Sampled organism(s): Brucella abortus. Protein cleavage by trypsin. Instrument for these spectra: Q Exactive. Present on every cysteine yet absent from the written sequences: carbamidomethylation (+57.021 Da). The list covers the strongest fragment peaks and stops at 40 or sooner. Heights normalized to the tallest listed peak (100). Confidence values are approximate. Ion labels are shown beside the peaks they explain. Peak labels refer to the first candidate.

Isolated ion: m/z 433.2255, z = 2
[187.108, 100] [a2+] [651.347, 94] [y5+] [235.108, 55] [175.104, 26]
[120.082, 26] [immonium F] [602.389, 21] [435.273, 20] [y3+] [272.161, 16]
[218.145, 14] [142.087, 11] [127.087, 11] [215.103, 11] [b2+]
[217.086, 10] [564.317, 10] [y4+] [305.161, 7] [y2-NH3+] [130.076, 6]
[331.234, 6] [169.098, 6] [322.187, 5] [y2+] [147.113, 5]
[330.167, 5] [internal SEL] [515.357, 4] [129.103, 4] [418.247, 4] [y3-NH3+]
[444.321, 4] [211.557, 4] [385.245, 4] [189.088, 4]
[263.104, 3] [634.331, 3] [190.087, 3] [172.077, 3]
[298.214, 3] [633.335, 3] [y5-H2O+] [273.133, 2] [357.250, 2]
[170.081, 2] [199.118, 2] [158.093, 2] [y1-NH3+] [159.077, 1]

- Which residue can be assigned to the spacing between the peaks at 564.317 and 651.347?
  The spacing comes out at 87.030. That corresponds to serine (S), residue mass 87.032.

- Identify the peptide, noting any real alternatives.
  DVSELFR
P(correct): 98%
Probably mixed in: DFSALIAK/2 at m/z 432.75, with y1+ 147.113, b2+ 263.104, y3+ 331.234, y4+ 444.321, y5+ 515.357, y6+ 602.389